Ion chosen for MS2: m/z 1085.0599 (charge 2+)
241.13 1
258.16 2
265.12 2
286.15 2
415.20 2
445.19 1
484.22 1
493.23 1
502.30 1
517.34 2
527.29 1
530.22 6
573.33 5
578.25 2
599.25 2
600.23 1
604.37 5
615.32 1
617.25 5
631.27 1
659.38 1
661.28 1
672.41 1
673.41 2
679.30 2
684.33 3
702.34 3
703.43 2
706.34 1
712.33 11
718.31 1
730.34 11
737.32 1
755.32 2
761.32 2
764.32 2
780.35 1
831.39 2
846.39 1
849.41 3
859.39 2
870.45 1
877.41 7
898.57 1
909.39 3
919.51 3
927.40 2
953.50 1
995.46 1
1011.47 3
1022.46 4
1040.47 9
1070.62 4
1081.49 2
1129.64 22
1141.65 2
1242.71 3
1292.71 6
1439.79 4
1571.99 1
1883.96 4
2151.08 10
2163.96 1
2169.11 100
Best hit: WVEDSIFYPLSEVSGTVLK
Certainty: very high, 99%
PTMs: none
Intensity explained: 73%
Bond coverage: 11 of 18
From protein: Colicin V production protein CvpA (CCNA_01731, A0A0H3CA62)
Position in protein: 133-151
Organism: Caulobacter vibrioides
Residues the ladder does not order: W1-V2, P9-L10, S11-E12, G15-K19
Fragment matches: 517.34 = y5, 604.37 = y6 +S, 703.43 = y7 +V, 919.51 = y9 +SE, 1129.64 = y11 +PL, 1292.71 = y12 +Y, 1439.79 = y13 +F, 1883.96 = y17, 286.15 = b2 +WV, 415.20 = b3 +E, 530.22 = b4 +D, 617.25 = b5 +S, 730.34 = b6 +I, 877.41 = b7 +F, 1040.47 = b8 +Y, 599.25 = b5-18, 712.33 = b6-18, 859.39 = b7-18, 1022.46 = b8-18, 258.16 = a2, 702.34 = a6, 849.41 = a7, 2169.11 = p, 445.19 = int. EDSI

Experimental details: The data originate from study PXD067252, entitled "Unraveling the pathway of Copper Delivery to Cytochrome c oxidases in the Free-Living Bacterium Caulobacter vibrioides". The sample material stems from Caulobacter vibrioides NA1000. The sample: strain: NA1000; material: whole cells. The digesting enzyme was trypsin. MS instrument: timsTOF Pro.